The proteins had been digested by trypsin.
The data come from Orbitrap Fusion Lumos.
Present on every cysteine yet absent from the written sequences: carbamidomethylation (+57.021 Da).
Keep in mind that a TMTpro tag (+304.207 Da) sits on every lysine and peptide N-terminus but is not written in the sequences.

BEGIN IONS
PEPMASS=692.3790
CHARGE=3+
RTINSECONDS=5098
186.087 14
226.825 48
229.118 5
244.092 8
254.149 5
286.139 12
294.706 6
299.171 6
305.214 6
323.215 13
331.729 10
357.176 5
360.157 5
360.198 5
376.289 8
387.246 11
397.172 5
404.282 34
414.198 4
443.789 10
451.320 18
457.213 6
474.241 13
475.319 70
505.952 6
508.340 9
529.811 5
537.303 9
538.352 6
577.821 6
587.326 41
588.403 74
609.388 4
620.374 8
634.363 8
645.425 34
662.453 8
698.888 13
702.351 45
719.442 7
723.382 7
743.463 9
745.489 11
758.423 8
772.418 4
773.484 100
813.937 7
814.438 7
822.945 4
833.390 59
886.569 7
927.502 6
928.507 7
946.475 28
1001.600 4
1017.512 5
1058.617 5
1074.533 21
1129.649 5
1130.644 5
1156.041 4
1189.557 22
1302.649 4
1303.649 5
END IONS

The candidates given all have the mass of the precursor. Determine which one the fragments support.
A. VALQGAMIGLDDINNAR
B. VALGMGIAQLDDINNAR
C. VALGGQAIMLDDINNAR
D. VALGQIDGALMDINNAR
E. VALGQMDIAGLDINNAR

D (VALGQIDGALMDINNAR).

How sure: very strong
Matched peaks: 186.087 is internal GQ, 229.118 is internal ID, 244.092 is internal DGA, 286.139 is internal IDG, 299.171 is internal LGQ, 305.214 is tag ion, 357.176 is internal QID, 360.157 is internal LMD, 360.198 is y3, 376.289 is a1, 404.282 is b1, 414.198 is internal GQID, 457.213 is y4-NH3, 474.241 is y4, 475.319 is b2, 587.326 is y5, 588.403 is b3, 645.425 is b4, 702.351 is y6, 745.489 is a5, 773.484 is b5, 833.390 is y7, 886.569 is b6, 946.475 is y8, 1001.600 is b7, 1017.512 is y9, 1058.617 is b8, 1074.533 is y10, 1129.649 is b9, 1130.644 is b9 13C, 1189.557 is y11, 1302.649 is y12, 1303.649 is y12 13C